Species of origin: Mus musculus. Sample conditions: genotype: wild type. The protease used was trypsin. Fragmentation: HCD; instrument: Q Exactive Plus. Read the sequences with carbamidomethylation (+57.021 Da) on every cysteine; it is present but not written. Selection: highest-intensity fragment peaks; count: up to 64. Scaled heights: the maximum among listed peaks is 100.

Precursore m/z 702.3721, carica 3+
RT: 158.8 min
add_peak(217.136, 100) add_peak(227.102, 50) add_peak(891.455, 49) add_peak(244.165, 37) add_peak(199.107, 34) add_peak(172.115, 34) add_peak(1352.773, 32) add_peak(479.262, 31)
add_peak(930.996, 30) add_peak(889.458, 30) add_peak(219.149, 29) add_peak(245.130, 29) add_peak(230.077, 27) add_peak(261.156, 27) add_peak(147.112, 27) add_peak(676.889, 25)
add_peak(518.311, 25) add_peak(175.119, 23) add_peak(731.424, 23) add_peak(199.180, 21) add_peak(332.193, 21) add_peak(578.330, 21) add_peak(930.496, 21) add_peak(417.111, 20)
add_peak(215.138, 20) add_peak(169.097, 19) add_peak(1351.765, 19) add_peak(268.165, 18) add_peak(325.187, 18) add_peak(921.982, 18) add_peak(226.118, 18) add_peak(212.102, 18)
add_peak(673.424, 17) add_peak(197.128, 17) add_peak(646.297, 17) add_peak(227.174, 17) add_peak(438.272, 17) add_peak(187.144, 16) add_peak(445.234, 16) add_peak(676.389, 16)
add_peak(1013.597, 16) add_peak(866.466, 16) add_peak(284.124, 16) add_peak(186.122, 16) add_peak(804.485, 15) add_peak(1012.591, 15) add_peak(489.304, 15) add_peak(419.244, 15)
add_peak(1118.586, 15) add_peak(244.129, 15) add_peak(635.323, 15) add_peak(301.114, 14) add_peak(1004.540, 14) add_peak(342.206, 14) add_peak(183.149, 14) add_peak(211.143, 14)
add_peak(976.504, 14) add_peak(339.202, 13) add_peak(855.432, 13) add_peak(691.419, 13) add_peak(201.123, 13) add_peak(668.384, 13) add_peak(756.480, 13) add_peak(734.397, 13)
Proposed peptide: MLQ[Deamidated]EDELRDAVLLVFANK
Assignment confidence: long shot
Other possibilities: FVPFPAVASANICNVVLMR - long shot; MLQEDELRDAVLLVFANK picked at isotope +1 - long shot
Ion assignments, taking the likeliest candidate:
147.112 → y1
217.136 → a2
244.129 → y2-NH3
245.130 → b2
261.156 → y2
332.193 → y3
479.262 → y4
578.330 → y5
691.419 → y6
866.466 → y15²⁺
921.982 → y16-H2O²⁺
930.996 → y16²⁺